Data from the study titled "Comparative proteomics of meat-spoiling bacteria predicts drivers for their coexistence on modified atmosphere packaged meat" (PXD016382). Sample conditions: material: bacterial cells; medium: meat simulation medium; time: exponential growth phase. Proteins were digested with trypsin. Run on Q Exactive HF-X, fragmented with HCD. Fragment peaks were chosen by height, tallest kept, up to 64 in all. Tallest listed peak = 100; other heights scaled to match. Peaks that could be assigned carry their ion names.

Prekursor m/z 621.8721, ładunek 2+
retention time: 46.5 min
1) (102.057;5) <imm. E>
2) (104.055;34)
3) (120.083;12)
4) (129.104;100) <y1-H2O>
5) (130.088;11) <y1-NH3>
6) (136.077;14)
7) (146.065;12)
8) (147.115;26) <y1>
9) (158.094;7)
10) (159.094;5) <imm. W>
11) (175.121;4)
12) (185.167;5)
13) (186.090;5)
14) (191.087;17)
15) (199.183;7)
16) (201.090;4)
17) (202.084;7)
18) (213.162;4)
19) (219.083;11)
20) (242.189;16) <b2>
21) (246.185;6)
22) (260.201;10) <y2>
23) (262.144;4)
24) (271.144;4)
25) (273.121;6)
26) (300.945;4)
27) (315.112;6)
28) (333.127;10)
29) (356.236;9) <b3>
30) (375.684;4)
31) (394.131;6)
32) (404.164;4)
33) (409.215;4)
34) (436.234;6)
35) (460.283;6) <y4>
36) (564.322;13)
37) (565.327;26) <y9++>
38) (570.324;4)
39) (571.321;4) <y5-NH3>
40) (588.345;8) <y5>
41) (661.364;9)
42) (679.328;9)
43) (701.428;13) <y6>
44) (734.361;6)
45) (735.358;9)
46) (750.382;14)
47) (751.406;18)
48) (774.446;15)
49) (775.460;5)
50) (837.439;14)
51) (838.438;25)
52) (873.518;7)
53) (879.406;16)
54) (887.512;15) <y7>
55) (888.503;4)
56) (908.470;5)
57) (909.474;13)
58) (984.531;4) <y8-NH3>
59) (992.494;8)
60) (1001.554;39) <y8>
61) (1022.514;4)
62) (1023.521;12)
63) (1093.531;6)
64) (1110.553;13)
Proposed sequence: LKNWLQAELK
Conf.: 99%
Elemental formula: C58H95N15O15 | Mass error: +13.2 ppm | Backbone bonds with an ion: 8 of 9 | Species: Leuconostoc gelidum
Probable co-eluting peptide: MSNASWGNFVK (2+), giving b2 219.083, y2 246.185, b3 333.127, b4 404.164, y5 564.322, y7 837.439, y8 908.470, y9 1022.514